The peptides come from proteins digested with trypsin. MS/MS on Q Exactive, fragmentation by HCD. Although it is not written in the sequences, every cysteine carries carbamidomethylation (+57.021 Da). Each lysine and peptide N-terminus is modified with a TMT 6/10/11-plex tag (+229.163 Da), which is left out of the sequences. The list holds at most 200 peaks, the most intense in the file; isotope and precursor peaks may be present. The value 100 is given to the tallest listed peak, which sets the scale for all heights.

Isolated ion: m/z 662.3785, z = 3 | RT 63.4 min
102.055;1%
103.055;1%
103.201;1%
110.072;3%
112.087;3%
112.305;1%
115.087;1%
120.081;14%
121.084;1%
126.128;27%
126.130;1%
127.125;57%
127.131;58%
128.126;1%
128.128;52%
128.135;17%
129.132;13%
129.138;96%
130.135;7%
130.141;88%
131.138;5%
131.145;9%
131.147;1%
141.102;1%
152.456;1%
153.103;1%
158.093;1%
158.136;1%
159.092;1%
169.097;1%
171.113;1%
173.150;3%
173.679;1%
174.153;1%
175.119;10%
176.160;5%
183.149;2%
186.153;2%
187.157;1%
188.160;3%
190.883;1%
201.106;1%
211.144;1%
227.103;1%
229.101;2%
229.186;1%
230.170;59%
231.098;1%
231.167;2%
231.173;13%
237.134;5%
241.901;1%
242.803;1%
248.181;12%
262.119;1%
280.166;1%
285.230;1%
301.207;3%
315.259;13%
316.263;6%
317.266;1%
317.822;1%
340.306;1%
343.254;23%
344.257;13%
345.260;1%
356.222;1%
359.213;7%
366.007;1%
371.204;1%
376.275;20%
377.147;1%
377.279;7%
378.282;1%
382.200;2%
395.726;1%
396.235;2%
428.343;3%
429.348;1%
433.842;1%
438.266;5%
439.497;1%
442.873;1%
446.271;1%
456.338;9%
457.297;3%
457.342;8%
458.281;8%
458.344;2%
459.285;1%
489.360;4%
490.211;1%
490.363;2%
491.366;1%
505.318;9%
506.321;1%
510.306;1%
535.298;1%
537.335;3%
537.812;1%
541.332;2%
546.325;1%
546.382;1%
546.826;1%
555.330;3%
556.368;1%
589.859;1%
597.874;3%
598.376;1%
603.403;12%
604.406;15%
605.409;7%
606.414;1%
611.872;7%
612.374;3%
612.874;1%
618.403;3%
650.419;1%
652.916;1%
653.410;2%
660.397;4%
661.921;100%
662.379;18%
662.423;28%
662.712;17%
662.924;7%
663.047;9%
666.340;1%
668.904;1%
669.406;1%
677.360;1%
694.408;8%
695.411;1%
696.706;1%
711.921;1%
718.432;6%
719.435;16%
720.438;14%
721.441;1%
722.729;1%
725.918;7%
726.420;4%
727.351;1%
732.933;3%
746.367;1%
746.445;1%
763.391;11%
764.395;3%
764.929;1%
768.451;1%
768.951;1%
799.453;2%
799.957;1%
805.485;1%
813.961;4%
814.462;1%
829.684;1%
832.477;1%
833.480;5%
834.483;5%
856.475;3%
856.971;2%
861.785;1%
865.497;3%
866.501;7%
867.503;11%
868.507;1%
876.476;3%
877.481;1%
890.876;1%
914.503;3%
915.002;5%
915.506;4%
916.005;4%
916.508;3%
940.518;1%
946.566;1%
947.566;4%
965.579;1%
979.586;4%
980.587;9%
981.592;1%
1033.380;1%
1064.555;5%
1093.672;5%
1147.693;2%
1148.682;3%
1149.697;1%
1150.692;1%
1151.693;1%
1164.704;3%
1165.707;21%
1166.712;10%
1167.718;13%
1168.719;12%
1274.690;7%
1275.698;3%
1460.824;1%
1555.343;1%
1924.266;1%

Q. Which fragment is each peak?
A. y1+ +R 175.119, y4+ +FNV 535.298, y5+ +M 666.340, y6+ +P 763.391, y6++ 382.200, y7+ +L 876.476, y9+ +ST 1064.555, y11+ +PL 1274.690, y14++ +VPR 813.961, b1+ +E 359.213, b2+ +V 458.281, b3+ +P 555.330, b4++ +R 356.222, b9++ 611.872, b10++ +P 660.397, b11++ +M 725.918, b12++ +F 799.453, b13++ +N 856.475, y1-NH3+ 158.093, y3-NH3+ 371.204, y6-NH3+ 746.367, b4-NH3+ 694.408, b5-NH3++ 396.235, b8-H2O++ 546.325, precursor+++ 662.379, int. PMFN 490.211, immonium E 102.055, immonium R-NH3 112.087, immonium F 120.081, cleaved tag 230.170, reporter ion 126.128, reporter ion 126.130, reporter ion 127.125, reporter ion 127.131, reporter ion 128.126, reporter ion 128.128, reporter ion 128.135, reporter ion 129.132, reporter ion 129.138, reporter ion 130.135, reporter ion 130.141, reporter ion 131.138, reporter ion 131.145, reporter ion 131.147, immonium F isotope 121.084, cleaved tag isotope 231.173, b2+ isotope 459.285, b8-H2O++ isotope 546.826, b9++ isotope 612.374, b9++ 2nd isotope 612.874, precursor+++ isotope 662.712, precursor+++ 2nd isotope 663.047, b4-NH3+ isotope 695.411, b11++ isotope 726.420, y6+ isotope 764.395, b12++ isotope 799.957, y14++ isotope 814.462, b13++ isotope 856.971, y7+ isotope 877.481, y11+ isotope 1275.698

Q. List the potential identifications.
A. EVPRPLSTLPMFNVR
Est. probability: 99%